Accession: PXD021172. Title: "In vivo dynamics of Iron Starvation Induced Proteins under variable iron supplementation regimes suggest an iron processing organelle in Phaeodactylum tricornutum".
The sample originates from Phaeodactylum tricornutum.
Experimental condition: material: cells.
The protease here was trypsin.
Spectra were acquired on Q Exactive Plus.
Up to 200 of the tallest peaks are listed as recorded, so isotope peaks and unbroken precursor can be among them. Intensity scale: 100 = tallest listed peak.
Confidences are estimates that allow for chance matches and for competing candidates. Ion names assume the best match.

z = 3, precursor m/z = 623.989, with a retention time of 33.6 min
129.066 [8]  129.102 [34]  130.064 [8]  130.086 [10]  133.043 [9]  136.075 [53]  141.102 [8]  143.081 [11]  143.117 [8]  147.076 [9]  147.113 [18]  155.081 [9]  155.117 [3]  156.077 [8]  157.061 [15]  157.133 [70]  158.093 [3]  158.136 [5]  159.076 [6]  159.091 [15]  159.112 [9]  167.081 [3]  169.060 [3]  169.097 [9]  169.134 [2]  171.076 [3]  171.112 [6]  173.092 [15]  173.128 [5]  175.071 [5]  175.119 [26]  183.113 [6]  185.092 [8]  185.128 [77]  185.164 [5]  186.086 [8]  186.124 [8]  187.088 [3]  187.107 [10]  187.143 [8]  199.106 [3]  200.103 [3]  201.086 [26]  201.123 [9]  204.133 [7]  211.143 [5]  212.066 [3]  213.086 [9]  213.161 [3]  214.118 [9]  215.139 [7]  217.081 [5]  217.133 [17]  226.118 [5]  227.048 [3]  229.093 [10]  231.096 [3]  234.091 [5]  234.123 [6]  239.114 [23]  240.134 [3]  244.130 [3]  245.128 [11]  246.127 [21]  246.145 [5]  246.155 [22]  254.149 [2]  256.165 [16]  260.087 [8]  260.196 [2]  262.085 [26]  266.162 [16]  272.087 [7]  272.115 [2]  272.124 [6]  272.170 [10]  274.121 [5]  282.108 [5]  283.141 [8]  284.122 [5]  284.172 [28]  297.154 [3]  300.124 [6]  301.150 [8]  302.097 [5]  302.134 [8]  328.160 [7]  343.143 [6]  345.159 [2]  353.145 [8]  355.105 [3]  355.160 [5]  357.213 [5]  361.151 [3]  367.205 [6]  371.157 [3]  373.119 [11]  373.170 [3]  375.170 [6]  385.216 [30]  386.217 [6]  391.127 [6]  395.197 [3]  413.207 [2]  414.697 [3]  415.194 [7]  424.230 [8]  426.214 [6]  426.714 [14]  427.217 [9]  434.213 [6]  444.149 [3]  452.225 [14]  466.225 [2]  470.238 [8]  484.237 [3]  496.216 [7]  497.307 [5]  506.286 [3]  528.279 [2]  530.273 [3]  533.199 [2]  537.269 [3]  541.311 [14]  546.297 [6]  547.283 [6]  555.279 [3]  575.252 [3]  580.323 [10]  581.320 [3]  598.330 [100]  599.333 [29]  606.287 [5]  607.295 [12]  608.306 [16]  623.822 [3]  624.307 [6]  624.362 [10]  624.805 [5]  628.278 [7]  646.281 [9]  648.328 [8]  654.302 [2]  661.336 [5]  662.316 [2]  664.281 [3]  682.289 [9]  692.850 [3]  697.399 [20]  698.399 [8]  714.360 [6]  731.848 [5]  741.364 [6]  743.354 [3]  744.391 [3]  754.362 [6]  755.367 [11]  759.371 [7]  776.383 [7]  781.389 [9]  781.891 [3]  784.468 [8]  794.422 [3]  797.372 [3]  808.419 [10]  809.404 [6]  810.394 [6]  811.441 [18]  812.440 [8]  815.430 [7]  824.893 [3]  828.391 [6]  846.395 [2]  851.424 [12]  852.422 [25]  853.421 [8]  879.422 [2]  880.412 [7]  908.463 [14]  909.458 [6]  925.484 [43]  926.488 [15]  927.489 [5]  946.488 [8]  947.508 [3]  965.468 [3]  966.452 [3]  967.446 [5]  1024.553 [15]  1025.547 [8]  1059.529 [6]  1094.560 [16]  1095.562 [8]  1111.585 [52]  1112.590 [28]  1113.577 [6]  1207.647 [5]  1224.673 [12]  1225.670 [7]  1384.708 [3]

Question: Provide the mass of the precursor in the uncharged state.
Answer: Neutral mass = 3 × (m/z − 1.00728) = 1868.945 Da.

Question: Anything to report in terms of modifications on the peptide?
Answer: Yes, the peptide bears carbamidomethylation on C6.

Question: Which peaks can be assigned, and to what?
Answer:
* 147.113 = y_1 +K
* 284.172 = y_2 +H
* 385.216 = y_3 +T
* 541.311 = y_5 +GV
* 598.330 = y_6 +G
* 697.399 = y_7 +V
* 811.441 = y_8 +N
* 925.484 = y_9 +N
* 1024.553 = y_10 +V
* 1111.585 = y_11 +S
* 1224.673 = y_12 +I
* 1384.708 = y_13 +C[Carbamidomethyl]
* 692.850 = y_13++
* 185.128 = b_2 +LA
* 256.165 = b_3 +A
* 646.281 = b_6 +ETC[Carbamidomethyl]
* 759.371 = b_7 +I
* 846.395 = b_8 +S
* 129.102 = y_1-H2O
* 130.086 = y_1-NH3
* 266.162 = y_2-H2O
* 367.205 = y_3-H2O
* 580.323 = y_6-H2O
* 794.422 = y_8-NH3
* 908.463 = y_9-NH3
* 1094.560 = y_11-NH3
* 1207.647 = y_12-NH3
* 628.278 = b_6-H2O
* 741.364 = b_7-H2O
* 828.391 = b_8-H2O
* 157.133 = a_2
* 143.081 = internal AA
* 159.112 = internal SV-CO
* 169.097 = internal SV-H2O
* 173.092 = internal AE-CO
* 173.128 = internal IS-CO
* 183.113 = internal IS-H2O
* 186.124 = internal VN-CO
* 187.107 = internal SV
* 201.086 = internal AE
* 201.123 = internal IS
* 213.086 = internal ET-H2O
* 214.118 = internal VN
* 229.093 = internal NN
* 231.096 = internal ET
* 234.091 = internal TC[Carbamidomethyl]-CO
* 239.114 = internal TH
* 246.127 = internal C[Carbamidomethyl]I-CO
* 262.085 = internal TC[Carbamidomethyl]
* 272.124 = internal AAE
* 274.121 = internal C[Carbamidomethyl]I
* 283.141 = internal SVN-H2O
* 284.122 = internal AET-H2O
* 301.150 = internal SVN
* 302.134 = internal AET
* 328.160 = internal VNN
* 343.143 = internal C[Carbamidomethyl]IS-H2O
* 361.151 = internal C[Carbamidomethyl]IS
* 373.119 = internal ETC[Carbamidomethyl]-H2O
* 373.170 = internal AAET
* 375.170 = internal TC[Carbamidomethyl]I
* 391.127 = internal ETC[Carbamidomethyl]
* 415.194 = internal SVNN
* 133.043 = imm(C(cam))
* 158.136 = a_2 isotope
* 386.217 = y_3 isotope
* 599.333 = y_6 isotope
* 698.399 = y_7 isotope
* 812.440 = y_8 isotope
* 926.488 = y_9 isotope
* 927.489 = y_9 2nd isotope
* 1095.562 = y_11-NH3 isotope
* 1112.590 = y_11 isotope
* 1225.670 = y_12 isotope

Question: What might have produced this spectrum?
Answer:
* LAAETC[Carbamidomethyl]ISVNNVGGVTHK (confidence 99%)

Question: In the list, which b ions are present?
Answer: b2, b3, b6, b7 and b8.

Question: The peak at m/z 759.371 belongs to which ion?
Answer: That's b_7 at m/z 759.371, in other words the first 7 residues (LAAETCI), charge 1+.